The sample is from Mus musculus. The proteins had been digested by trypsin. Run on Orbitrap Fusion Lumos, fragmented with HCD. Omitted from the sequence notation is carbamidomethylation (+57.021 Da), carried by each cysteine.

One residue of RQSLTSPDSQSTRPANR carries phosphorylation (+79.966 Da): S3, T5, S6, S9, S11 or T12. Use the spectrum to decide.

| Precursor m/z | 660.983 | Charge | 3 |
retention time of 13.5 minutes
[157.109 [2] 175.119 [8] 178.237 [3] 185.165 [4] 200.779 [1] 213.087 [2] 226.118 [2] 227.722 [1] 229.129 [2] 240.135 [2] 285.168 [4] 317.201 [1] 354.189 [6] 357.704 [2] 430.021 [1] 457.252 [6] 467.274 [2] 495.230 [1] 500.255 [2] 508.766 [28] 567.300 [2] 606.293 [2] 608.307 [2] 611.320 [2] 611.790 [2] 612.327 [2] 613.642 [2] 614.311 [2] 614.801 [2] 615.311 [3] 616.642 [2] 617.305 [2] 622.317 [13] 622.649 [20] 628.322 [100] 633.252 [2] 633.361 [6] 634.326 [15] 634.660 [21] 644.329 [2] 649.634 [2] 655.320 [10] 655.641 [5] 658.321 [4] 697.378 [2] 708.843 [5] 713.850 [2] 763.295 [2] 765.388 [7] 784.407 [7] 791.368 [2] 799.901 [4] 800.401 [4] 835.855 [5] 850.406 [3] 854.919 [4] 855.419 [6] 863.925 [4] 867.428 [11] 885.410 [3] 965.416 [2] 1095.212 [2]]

With the modification on S3 there is a fit to y13(2+) at 708.843 and y14(2+) at 765.388; with it on T5 there is not. y12(2+) at 658.321, y13(2+) at 708.843 and y14(2+) at 765.388 can be explained by S3 but not by S6. The fragment evidence, y9(2+) at 508.766, y13(2+) at 708.843 and y14(2+) at 765.388, agrees with S3 but not with S9. S3 is the site: RQS[Phospho]LTSPDSQSTRPANR.

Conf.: very strong
Peaks accounted for: y1-H2O at 157.109, y1 at 175.119, internal PD at 213.087, y4(2+) at 229.129, b2 at 285.168, b3-H3PO4 at 354.189, y6(2+) at 357.704, y4 at 457.252, b4-H3PO4 at 467.274, y9-NH3(2+) at 500.255, y9(2+) at 508.766, y11-NH3(2+) at 606.293, y11(2+) at 614.801, precursor-H3PO4(3+) at 628.322, y12(2+) at 658.321, y6-NH3 at 697.378, y13(2+) at 708.843, b13-H3PO4(2+) at 713.850, y14(2+) at 765.388, y7-NH3 at 784.407, y15-H3PO4(2+) at 799.901, y15-H3PO4(2+) isotope at 800.401, b16-H3PO4(2+) at 854.919, b16-H3PO4(2+) isotope at 855.419, y16-H3PO4(2+) at 863.925, b8-H3PO4 at 867.428, b8 at 965.416